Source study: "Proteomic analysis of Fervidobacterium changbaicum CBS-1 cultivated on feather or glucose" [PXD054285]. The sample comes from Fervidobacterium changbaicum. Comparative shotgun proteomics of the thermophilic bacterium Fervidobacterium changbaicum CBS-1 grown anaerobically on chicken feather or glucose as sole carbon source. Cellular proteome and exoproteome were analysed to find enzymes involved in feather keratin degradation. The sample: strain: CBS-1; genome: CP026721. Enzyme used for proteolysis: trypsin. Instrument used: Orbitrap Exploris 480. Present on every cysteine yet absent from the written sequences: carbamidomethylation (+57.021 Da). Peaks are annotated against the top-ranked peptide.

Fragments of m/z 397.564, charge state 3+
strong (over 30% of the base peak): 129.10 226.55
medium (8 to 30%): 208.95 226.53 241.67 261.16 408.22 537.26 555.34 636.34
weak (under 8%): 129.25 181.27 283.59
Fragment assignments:
* 261.16 = y2
* 408.22 = y3
* 537.26 = y4
* 636.34 = y5
* 555.34 = b5
* 129.10 = y1-H2O
Peptide call: VKDVLVEFNK
Confidence: fairly confident, 90%
PTMs: none | Monoisotopic mass: 1189.6707 Da | Matched intensity: 40% | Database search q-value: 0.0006 | Source protein: Uncharacterized protein (CBS1_04960, A0ABX5QRW9) | Position in protein: 347-356